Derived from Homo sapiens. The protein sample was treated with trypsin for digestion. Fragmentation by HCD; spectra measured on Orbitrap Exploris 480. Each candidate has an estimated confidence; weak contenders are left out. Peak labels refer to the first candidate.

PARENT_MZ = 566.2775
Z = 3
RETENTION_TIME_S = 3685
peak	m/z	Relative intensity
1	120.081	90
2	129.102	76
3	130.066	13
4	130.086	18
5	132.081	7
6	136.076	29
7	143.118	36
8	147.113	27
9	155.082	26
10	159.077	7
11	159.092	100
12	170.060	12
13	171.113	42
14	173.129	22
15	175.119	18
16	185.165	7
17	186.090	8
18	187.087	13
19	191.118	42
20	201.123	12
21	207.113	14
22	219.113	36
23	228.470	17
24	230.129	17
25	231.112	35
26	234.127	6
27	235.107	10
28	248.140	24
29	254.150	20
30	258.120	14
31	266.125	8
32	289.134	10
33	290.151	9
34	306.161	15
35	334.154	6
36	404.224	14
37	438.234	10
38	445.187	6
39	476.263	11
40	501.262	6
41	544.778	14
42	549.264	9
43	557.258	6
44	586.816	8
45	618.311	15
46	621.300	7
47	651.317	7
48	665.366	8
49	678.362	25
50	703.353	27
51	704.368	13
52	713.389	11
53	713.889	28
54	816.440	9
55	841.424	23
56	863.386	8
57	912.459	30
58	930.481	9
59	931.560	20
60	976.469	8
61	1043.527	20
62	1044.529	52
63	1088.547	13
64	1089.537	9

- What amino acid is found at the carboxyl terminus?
  Lysine, K.

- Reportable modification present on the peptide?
  No modifications to list.

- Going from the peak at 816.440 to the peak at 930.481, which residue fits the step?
  They sit 114.041 apart, and that matches asparagine (N) (residue mass 114.043).

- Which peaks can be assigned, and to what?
  120.081: imm(F)
129.102: y1-18
130.086: y1-17
136.076: imm(Y)
147.113: y1
159.092: imm(W)
248.140: a2
438.234: y3
445.187: b3-17
501.262: y8^2
544.778: y9^2
549.264: y4-17
618.311: y10^2
621.300: b10-18^2
703.353: y5
816.440: y6
863.386: b7-18
930.481: y7
976.469: b8-18
1088.547: y9

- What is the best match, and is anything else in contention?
  - QFWFSANLHQYQK: high, 99%
Further peaks fit a co-eluting peptide: AFAYSSCLIR/2 at m/z 565.79, with y1 175.119, b2 219.113, b3 290.151, y6 678.362, y7 841.424, y8 912.459